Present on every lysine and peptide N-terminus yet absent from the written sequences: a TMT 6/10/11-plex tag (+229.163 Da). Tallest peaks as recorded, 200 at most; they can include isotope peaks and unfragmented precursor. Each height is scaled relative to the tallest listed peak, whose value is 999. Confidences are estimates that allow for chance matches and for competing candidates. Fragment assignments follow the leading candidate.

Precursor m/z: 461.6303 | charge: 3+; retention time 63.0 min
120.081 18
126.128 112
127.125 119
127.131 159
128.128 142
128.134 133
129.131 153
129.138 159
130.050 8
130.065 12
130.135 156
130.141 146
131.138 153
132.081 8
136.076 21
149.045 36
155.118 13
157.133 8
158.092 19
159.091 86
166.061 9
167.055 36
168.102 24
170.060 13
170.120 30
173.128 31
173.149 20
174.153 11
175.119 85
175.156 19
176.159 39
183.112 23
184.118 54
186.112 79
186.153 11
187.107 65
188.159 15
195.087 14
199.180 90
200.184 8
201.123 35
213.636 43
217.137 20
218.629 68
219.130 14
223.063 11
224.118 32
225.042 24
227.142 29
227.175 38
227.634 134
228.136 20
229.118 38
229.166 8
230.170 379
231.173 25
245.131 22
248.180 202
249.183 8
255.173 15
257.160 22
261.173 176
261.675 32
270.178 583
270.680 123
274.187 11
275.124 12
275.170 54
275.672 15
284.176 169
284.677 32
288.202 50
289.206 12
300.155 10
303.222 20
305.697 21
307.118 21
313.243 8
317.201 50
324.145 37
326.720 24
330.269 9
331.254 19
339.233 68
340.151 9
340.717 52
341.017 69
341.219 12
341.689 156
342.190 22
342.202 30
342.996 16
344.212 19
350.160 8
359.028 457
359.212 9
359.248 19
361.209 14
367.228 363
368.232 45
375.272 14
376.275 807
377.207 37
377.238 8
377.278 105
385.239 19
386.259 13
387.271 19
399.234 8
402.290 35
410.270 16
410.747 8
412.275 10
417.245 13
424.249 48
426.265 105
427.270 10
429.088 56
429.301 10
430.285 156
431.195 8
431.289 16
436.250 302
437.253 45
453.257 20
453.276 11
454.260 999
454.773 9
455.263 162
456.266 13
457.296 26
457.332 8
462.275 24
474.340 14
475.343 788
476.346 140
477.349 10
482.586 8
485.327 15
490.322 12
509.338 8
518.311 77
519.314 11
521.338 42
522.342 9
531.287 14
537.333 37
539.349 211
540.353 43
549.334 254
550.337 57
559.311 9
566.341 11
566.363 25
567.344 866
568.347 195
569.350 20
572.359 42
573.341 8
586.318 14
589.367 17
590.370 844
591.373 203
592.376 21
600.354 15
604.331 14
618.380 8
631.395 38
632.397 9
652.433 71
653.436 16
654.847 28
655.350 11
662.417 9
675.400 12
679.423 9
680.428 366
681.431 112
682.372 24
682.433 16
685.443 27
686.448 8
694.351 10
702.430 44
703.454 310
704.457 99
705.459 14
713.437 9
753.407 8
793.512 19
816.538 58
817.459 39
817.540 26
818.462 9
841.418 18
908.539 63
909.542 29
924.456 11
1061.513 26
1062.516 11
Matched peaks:
376.28  y1 +K
475.34  y2 +V
590.37  y3 +D
703.45  y4 +L
816.54  y5 +L
367.23  b1 +H
184.12  b1^2
454.26  b2 +S
227.63  b2^2
567.34  b3 +I
284.18  b3^2
680.43  b4 +L
340.72  b4^2
793.51  b5 +L
908.54  b6 +D
454.77  b6^2
359.25  y1-17
457.33  y2-18
572.36  y3-18
573.34  y3-17
685.44  y4-18
436.25  b2-18
218.63  b2-18^2
549.33  b3-18
275.17  b3-18^2
662.42  b4-18
339.23  a1
426.27  a2
539.35  a3
652.43  a4
173.13  internal-SI-28
183.11  internal-SI-18
199.18  internal-IL-28
201.12  internal-SI
227.18  internal-IL
229.12  internal-LD
342.20  internal-LLD
230.17  tag ion
126.13  tag reporter
127.13  tag reporter
127.13  tag reporter
128.13  tag reporter
128.13  tag reporter
129.13  tag reporter
129.14  tag reporter
130.14  tag reporter
130.14  tag reporter
131.14  tag reporter
200.18  internal-IL-28 isotope
219.13  b2-18^2 isotope
228.14  b2^2 isotope
231.17  tag ion isotope
275.67  b3-18^2 isotope
284.68  b3^2 isotope
341.22  b4^2 isotope
368.23  b1 isotope
377.28  y1 isotope
427.27  a2 isotope
437.25  b2-18 isotope
455.26  b2 isotope
456.27  b2 2nd isotope
476.35  y2 isotope
477.35  y2 2nd isotope
540.35  a3 isotope
550.34  b3-18 isotope
568.35  b3 isotope
569.35  b3 2nd isotope
591.37  y3 isotope
592.38  y3 2nd isotope
653.44  a4 isotope
681.43  b4 isotope
682.43  b4 2nd isotope
686.45  y4-18 isotope
704.46  y4 isotope
705.46  y4 2nd isotope
817.54  y5 isotope
909.54  b6 isotope
Proposed sequence: HSILLDVK - 99%
PTMs: only the fixed ones
Calculated mass: 1381.8699 Da
Share of listed intensity explained: 71%
Bonds covered: 7 of 7
Source protein: Nucleoporin Nup188 (Nup188, A0A0B4K859)
Protein positions: 1555-1562
Taxon: Drosophila melanogaster
Measured neutral mass: 1381.869 Da

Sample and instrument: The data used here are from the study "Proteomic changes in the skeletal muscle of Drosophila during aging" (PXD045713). Source species: Drosophila melanogaster. Recorded for this sample: run type: fraction series; strain: w1118; material: thorax (skeletal muscle), male; mixed conditions: age 1 week and 8 weeks; fraction: 1. The sample was digested using trypsin. Which instrument and fragmentation? Orbitrap Fusion and HCD.